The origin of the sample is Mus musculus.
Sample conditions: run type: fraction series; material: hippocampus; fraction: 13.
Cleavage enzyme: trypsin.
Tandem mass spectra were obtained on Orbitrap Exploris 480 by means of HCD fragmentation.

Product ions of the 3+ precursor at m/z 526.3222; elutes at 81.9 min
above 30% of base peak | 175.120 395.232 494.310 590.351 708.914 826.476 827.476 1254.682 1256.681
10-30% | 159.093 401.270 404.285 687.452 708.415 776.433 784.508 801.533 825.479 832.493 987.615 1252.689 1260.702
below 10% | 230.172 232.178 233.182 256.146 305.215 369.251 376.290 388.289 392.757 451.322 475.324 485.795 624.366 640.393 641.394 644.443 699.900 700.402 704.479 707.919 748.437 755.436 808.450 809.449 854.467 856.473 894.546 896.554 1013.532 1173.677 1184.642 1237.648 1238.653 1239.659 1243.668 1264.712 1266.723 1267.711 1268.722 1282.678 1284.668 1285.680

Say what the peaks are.
immonium W = 159.093 | y1 = 175.120 | intact tag = 305.215 | a1 = 376.290 | y4-NH3++ = 392.757 | y4++ = 401.270 | b1 = 404.285 | b2 = 475.324 | y5-NH3++ = 485.795 | y5++ = 494.310 | b3 = 590.351 | y3-NH3 = 687.452 | y3 = 704.479 | a4 = 748.437 | b4 = 776.433 | y4-NH3 = 784.508 | y4 = 801.533 | y5 = 987.615 | y7 = 1173.677

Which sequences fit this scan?
(+304.21)-VADWPPK(+304.21)R (prob. 0.99)

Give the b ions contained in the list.
b1, b2, b3 and b4.

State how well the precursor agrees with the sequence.
Theory gives m/z 526.3200; the error is then +4.1 ppm.